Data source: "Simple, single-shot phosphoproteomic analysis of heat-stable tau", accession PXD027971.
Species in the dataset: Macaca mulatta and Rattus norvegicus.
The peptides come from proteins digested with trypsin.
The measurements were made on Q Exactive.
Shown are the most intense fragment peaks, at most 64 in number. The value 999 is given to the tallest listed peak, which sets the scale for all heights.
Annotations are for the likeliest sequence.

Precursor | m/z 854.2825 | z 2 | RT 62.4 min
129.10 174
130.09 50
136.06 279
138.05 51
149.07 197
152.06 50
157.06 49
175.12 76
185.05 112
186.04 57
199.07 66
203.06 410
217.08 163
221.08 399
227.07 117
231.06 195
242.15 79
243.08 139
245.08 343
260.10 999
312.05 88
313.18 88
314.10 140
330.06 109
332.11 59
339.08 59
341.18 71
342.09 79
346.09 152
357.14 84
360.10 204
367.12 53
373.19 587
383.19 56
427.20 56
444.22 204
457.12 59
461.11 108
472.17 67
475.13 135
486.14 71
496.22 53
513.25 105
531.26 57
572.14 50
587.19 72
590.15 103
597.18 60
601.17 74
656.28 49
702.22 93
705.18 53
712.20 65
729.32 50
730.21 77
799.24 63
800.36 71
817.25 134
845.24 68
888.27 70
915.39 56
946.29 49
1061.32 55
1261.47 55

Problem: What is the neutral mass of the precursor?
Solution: It is 1706.550 Da, since (m/z − 1.00728) × 2 gives that value.

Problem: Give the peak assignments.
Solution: y2 +DS at 221.08 | b2 +MQ at 260.10 | b3 +L at 373.19 | b4 +A at 444.22 | b5 +S at 531.26 | y2-H2O at 203.06 | y3-H2O at 332.11 | b2-NH3 at 243.08 | b4-NH3 at 427.20 | b5-H2O at 513.25 | b7-H3PO4 at 729.32 | b8-H3PO4 at 800.36 | b9-H3PO4 at 915.39 | internal QLA at 313.18 | internal DDE-H2O at 342.09 | internal DDD at 346.09 | internal DDE at 360.10 | internal DDDD at 461.11 | internal DDDE at 475.13

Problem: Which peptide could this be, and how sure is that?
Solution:
1. MQLASES(+79.97)ADDDDEDS (95%)